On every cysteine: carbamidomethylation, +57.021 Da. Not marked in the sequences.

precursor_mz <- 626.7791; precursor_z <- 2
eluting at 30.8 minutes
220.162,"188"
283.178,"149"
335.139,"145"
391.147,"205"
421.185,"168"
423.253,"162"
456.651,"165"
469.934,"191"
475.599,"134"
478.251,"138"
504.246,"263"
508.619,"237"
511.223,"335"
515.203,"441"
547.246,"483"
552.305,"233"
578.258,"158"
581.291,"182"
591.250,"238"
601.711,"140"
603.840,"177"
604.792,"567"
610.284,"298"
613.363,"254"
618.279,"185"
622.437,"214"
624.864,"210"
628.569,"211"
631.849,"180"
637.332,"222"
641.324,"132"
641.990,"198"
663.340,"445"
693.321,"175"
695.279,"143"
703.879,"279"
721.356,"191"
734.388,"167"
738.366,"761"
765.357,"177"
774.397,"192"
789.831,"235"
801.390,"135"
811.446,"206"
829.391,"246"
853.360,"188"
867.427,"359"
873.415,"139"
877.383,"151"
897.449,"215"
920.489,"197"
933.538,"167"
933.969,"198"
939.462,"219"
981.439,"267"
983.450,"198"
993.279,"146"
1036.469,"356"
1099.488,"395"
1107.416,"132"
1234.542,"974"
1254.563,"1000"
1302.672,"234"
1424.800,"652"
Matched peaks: 641.324 y5, 738.366 y6, 867.427 y7, 578.258 y10^2, 721.356 y6-17, 618.279 parent-17^2
Rank 1: PGCAEPWNHGK (0.45) or another sequence or form (0.55)

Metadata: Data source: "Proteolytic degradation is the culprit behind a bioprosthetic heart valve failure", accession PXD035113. The sample analysed here came from Homo sapiens. Proteins were proteolysed with trypsin. Source instrument: maXis.